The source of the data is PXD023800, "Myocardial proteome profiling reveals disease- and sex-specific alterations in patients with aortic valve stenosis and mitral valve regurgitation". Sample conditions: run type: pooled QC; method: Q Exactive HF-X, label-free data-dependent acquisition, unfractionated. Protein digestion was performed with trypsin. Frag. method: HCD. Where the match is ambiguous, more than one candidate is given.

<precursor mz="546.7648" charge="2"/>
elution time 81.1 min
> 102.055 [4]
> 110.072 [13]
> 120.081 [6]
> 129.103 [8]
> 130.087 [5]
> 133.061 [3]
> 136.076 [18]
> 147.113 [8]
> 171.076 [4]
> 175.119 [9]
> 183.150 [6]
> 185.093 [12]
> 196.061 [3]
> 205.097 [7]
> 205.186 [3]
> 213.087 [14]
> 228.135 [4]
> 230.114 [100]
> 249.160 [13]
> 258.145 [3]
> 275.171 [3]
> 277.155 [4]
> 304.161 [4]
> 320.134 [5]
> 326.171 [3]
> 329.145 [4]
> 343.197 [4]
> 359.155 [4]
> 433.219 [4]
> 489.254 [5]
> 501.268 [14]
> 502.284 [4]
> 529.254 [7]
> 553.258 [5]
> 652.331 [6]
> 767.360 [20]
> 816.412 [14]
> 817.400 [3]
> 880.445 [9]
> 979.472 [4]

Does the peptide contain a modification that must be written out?
None.

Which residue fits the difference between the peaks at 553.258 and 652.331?
For a gap of 99.073, the match is valine (V), with residue mass 99.068.

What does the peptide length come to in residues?
The peptide is 9 residues long.

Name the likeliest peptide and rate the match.
DPIDVNYEK - 0.99

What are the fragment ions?
767.360: y6
136.076: immonium Y
213.087: b2
185.093: a2
880.445: y7
147.113: y1
129.103: y1-H2O
652.331: y5
553.258: y4
489.254: y8++
130.087: y1-NH3
102.055: immonium E
329.145: internal-DVN
326.171: b3
258.145: y2-H2O

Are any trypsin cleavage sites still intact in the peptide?
There are none.

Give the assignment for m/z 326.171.
The m/z 326.171 peak is b3, meaning the first 3 residues (DPI), charge 1+.

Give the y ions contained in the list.
y1, y4, y5, y6, y7 and y8.